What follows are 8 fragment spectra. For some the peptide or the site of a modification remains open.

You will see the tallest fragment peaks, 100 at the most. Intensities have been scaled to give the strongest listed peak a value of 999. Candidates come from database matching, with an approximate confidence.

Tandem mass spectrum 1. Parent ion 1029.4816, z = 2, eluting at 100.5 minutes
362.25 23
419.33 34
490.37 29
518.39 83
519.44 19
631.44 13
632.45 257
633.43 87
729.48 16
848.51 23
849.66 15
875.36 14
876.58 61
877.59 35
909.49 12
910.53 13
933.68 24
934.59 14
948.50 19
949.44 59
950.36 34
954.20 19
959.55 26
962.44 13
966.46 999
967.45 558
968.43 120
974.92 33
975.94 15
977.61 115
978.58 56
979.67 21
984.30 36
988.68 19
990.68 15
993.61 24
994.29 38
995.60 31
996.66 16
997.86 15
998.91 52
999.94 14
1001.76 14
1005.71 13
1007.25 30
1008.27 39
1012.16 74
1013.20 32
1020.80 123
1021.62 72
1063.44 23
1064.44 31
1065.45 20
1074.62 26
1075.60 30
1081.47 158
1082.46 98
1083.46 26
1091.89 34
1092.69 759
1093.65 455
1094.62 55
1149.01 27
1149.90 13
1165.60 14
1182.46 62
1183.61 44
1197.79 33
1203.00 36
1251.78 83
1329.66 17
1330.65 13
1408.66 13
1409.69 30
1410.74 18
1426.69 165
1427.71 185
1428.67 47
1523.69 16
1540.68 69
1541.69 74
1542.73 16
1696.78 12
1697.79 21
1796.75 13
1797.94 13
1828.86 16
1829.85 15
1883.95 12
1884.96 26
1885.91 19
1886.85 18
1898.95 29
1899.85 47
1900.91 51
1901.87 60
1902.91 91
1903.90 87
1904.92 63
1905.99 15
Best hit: (tmtpro)-GGVNPFTN(deam)GC(cam)C(cam)NNVSR (prob. 0.99)
Peak identities:
362.25  b1
419.33  b2
490.37  a3
518.39  b3
519.44  b3 isotope
632.45  b4
633.43  b4 isotope
848.51  a6
876.58  b6
877.59  b6 isotope
949.44  y8-NH3
950.36  y8-NH3 isotope
959.55  b7-H2O
966.46  y8
967.45  y8 isotope
977.61  b7
978.58  b7 isotope
1020.80  parent-H2O(2+)
1063.44  y9-H2O
1064.44  y9-NH3
1065.45  y9-NH3 isotope
1074.62  b8-H2O
1075.60  b8-NH3
1081.47  y9
1082.46  y9 isotope
1092.69  b8
1093.65  b8 isotope
1182.46  y10
1183.61  y10 isotope
1409.69  y12-NH3
1410.74  y12-NH3 isotope
1426.69  y12
1540.68  y13
1541.69  y13 isotope
1697.79  b13
1883.95  b15

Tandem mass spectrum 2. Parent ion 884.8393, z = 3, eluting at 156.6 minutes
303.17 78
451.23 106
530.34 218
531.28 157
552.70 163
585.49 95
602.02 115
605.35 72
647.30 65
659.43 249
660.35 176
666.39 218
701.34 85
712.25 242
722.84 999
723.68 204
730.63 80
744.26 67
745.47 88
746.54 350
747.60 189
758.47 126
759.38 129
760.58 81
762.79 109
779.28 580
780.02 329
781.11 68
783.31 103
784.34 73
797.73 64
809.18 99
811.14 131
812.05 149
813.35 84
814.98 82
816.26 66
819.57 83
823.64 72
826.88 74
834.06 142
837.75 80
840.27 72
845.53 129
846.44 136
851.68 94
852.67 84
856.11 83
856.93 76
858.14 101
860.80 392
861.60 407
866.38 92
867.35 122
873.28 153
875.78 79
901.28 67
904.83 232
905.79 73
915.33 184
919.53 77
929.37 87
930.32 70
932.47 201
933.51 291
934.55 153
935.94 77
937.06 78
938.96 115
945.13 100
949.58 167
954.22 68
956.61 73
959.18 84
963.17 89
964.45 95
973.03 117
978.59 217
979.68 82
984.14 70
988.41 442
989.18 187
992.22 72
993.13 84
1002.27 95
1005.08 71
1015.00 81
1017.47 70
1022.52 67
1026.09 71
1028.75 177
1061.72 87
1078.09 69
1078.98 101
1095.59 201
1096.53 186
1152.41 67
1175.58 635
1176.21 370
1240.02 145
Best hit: (tmtpro)-LNTIPLFVQ(deam)LLYSSVENIQR (prob. 0.65) or (tmtpro)-LN(deam)TIPLFVQLLYSSVENIQR (prob. 0.05) or (tmtpro)-LNTIPLFVQLLYSSVEN(deam)IQR (prob. 0.05) or another sequence or form (prob. 0.25)
Positional isomers that this scan does not fully resolve.
Peak identities for the leading candidate:
303.17  y2
530.34  y4
659.43  y5
722.84  b10(2+)
746.54  b4
747.60  b4 isotope
758.47  y6
779.28  b11(2+)
845.53  y7
860.80  b12(2+)
904.83  b13(2+)
932.47  y8
954.22  y16(2+)
956.61  b6
1095.59  y9
1175.58  b18(2+)
1240.02  b19(2+)

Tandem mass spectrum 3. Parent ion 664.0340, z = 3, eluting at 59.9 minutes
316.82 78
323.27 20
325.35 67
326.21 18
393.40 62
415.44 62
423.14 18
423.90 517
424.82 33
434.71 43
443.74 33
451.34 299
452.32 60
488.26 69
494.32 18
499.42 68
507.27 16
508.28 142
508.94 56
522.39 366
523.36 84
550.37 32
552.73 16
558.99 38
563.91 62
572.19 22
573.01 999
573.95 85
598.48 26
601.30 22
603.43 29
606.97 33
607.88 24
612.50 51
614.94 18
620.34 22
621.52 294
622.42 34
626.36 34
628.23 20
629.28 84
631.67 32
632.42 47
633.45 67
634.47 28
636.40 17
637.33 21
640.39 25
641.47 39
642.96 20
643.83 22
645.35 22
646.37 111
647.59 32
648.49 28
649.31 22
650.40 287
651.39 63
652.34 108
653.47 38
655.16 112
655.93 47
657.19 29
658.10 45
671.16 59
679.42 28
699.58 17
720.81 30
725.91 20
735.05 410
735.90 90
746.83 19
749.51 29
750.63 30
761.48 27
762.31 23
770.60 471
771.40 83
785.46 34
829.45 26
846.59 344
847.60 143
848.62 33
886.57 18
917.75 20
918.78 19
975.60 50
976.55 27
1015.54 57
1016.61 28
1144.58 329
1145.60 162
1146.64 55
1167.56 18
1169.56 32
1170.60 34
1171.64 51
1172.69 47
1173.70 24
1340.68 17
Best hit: (tmtpro)-H(cam)SAQTEEPVQAK(tmtpro) (prob. 0.90)
Peak identities:
423.90  y5(2+)
451.34  y1
452.32  y1 isotope
508.28  b6(2+)
522.39  y2
523.36  y2 isotope
573.01  b7(2+)
603.43  y8(2+)
621.52  b8(2+)
629.28  a3
632.42  y3-H2O
633.45  y3-NH3
634.47  y3-NH3 isotope
650.40  y3
651.39  y3 isotope
735.05  b10(2+)
749.51  y4
770.60  b11(2+)
785.46  b4
846.59  y5
847.60  y5 isotope
975.60  y6
976.55  y6 isotope
1015.54  b6
1016.61  b6 isotope
1144.58  b7
1145.60  b7 isotope
1340.68  b9

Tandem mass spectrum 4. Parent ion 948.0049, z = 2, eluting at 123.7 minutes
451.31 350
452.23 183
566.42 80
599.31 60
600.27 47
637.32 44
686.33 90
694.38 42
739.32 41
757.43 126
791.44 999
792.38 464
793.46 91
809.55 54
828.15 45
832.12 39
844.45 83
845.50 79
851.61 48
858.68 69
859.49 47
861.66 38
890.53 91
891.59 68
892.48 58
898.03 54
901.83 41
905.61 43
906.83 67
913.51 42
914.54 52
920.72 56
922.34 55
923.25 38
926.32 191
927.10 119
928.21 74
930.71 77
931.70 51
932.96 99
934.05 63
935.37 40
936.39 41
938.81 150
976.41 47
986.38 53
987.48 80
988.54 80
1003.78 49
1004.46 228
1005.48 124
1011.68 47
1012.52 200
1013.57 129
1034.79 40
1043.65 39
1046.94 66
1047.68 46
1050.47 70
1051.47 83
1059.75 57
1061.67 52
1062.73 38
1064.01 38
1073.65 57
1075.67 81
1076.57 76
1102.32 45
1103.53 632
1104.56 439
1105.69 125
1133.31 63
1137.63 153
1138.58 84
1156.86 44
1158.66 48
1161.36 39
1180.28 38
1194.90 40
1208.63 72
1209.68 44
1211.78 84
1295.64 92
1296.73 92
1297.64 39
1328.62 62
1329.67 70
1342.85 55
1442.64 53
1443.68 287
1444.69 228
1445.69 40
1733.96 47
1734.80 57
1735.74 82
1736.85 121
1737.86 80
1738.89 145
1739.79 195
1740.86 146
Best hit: (tmtpro)-FFSASC(cam)VPGADK(tmtpro) as its M+1 isotope (prob. 0.99)
Peak identities:
451.31  y1
452.23  b1
566.42  y2
599.31  b2
637.32  y3
686.33  b3
694.38  y4
739.32  b4-H2O
757.43  b4
791.44  y5
792.38  y5 isotope
844.45  b5
890.53  y6
938.81  parent-H2O(2+)
986.38  b6-H2O
1004.46  b6
1005.48  b6 isotope
1050.47  y7
1103.53  b7
1104.56  b7 isotope
1137.63  y8
1138.58  y8 isotope
1208.63  y9
1209.68  y9 isotope
1295.64  y10
1296.73  y10 isotope
1328.62  b10
1442.64  y11
1443.68  b11
1444.69  b11 isotope

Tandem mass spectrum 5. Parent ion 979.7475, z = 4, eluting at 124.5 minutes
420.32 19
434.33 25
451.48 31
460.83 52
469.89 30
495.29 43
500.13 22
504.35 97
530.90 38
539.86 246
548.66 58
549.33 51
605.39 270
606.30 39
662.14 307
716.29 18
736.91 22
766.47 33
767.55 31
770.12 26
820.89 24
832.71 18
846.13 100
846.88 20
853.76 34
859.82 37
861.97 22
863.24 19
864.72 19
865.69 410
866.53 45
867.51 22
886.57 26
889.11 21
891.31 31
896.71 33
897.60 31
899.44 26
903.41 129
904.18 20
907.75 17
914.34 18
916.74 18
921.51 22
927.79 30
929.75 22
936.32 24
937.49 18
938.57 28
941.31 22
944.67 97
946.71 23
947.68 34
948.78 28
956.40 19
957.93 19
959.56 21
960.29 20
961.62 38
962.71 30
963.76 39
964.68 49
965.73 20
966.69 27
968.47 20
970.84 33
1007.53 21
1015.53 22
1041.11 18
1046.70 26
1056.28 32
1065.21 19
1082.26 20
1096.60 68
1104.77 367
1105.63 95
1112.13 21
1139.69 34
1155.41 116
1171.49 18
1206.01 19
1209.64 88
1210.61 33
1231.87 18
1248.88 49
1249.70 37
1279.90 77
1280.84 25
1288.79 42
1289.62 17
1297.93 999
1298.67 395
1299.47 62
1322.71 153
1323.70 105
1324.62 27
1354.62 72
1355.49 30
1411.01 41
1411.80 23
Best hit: (tmtpro)-DSGSDTASAIIPSTTPSVDSDDES(ph)VVK(tmtpro)DK(tmtpro) (prob. 0.45) or (tmtpro)-DSGSDTASAIIPSTTPSVDS(ph)DDESVVK(tmtpro)DK(tmtpro) (prob. 0.20) or (tmtpro)-DSGSDTASAIIPSTTPS(ph)VDSDDESVVK(tmtpro)DK(tmtpro) (prob. 0.20) or another sequence or form (prob. 0.15)
Positional isomers that this scan does not fully resolve.
Peak identities for the leading candidate:
451.48  y1
605.39  b10(2+)
662.14  b11(2+)
766.47  b5
846.13  b15-H2O(2+)
865.69  y18(3+)
903.41  b16(2+) or y19(3+)
938.57  b7
1096.60  b9
1104.77  y14(2+)
1155.41  y15(2+) or b21(2+)
1209.64  b10
1210.61  b10 isotope
1297.93  y18(2+)
1322.71  b11
1323.70  b11 isotope

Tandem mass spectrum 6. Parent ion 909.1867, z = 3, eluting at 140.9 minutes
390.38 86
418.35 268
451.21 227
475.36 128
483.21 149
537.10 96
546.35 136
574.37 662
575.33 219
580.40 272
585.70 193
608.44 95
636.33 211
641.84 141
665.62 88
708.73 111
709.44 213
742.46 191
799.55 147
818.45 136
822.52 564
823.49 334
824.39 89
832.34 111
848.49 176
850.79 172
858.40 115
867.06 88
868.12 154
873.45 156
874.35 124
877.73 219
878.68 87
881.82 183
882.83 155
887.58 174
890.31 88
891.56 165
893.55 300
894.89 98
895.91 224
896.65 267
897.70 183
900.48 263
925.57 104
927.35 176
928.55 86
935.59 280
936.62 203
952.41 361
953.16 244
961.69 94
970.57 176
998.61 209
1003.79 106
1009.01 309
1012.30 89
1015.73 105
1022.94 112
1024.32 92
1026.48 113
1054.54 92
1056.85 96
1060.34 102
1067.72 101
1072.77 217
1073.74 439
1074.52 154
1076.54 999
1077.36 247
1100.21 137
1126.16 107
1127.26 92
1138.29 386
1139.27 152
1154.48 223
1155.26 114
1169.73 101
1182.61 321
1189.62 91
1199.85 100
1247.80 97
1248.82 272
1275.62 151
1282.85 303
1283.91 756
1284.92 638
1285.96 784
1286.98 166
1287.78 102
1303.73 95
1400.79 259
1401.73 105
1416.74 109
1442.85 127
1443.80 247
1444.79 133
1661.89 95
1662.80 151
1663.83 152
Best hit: (tmtpro)-IGVPQEQ(deam)LC(cam)LPLHILEEK(tmtpro) (prob. 0.50) or another sequence or form (prob. 0.50)
Peak identities:
418.35  b1
451.21  y1
475.36  b2
574.37  b3
575.33  b3 isotope
580.40  y2
709.44  y3
799.55  b5
822.52  y4
823.49  y4 isotope
935.59  y5
936.62  y5 isotope
952.41  b14(2+)
1009.01  b15(2+)
1072.77  y6
1073.74  b16(2+)
1076.54  y15(2+)
1126.16  y16(2+)
1138.29  b17(2+)
1282.85  y8
1443.80  b10
1444.79  b10 isotope

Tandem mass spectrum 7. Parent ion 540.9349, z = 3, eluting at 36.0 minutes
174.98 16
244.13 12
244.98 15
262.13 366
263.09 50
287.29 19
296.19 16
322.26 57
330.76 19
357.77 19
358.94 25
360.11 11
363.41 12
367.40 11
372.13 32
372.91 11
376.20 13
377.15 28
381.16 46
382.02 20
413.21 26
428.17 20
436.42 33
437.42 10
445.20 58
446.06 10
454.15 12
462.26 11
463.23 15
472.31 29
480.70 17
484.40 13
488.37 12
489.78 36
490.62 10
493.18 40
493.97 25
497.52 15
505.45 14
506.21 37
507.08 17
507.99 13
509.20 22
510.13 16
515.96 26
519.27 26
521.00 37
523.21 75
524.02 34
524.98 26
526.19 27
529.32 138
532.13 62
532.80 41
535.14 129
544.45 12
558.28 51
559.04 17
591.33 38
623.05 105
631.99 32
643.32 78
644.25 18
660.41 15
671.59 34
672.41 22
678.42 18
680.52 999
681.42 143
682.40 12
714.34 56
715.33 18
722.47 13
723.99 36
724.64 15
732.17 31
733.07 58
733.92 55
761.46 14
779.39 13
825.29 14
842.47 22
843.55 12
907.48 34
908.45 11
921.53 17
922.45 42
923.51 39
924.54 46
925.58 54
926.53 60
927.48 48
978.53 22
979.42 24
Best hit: (tmtpro)-ASQSTQAHEN(deam)SR (prob. 0.99)
Peak identities:
262.13  y2
377.15  y3
472.31  y8(2+)
506.21  y4
515.96  y9(2+)
535.14  parent-H2O(3+)
558.28  b8(2+)
591.33  b3
623.05  b9(2+)
643.32  y5
644.25  y5 isotope
680.52  b10(2+)
714.34  y6
715.33  y6 isotope
723.99  b11(2+)
842.47  y7
843.55  y7 isotope
907.48  b6
908.45  b6 isotope
978.53  b7

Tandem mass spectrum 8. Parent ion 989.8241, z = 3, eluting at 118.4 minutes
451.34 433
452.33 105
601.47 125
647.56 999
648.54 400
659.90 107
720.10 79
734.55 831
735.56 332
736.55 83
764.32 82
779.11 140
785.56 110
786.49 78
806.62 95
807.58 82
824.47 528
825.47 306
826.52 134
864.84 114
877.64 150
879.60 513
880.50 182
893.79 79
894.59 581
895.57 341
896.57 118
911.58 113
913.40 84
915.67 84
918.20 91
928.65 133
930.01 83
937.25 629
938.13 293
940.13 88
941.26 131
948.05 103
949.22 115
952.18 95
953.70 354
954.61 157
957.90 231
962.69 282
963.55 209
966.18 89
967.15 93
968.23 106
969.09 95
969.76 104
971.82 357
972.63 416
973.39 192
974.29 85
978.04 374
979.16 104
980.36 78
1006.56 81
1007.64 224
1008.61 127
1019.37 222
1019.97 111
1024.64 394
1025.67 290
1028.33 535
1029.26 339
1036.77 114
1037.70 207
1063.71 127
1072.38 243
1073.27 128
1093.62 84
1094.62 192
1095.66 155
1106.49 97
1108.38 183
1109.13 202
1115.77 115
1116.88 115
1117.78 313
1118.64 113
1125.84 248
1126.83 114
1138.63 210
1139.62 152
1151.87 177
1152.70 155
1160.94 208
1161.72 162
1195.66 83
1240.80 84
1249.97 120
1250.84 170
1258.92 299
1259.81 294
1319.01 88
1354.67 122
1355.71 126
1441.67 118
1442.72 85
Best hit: (tmtpro)-MSDSVSLNTDSSQ(deam)DTSLC(cam)SPVK(tmtpro) (prob. 0.45) or (tmtpro)-MSDSVSLNTDSSQDTSLC(cam)SPVK(tmtpro) as its M+1 isotope (prob. 0.30) or (tmtpro)-MSDSVSLN(deam)TDSSQDTSLC(cam)SPVK(tmtpro) (prob. 0.20)
Peak identities for the leading candidate:
451.34  y1
452.33  y1 isotope
647.56  y3
648.54  y3 isotope
734.55  y4
735.56  y4 isotope
824.47  b5
825.47  b5 isotope
894.59  y5
895.57  y5 isotope
911.58  b6
915.67  y14(2+)
937.25  b15(2+)
972.63  y15(2+)
1006.56  b7-H2O
1007.64  y6
1008.61  y6 isotope
1024.64  b7
1025.67  b7 isotope
1037.70  b17(2+)
1094.62  y7
1095.66  y7 isotope
1117.78  b18(2+)
1138.63  b8
1139.62  b8 isotope
1195.66  y8
1354.67  b10
1355.71  b10 isotope
1441.67  b11
1442.72  b11 isotope

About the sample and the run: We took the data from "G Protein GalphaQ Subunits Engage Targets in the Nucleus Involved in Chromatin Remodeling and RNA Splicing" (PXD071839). Species: Homo sapiens. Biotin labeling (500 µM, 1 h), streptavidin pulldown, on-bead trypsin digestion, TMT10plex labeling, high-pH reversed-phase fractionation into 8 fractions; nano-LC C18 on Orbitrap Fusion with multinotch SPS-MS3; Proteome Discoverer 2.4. Protease for the digest: trypsin. For these measurements the instrument was Orbitrap Fusion and fragmentation was done by CID. Fragments were measured at unit resolution, so match them within 0.5 m/z.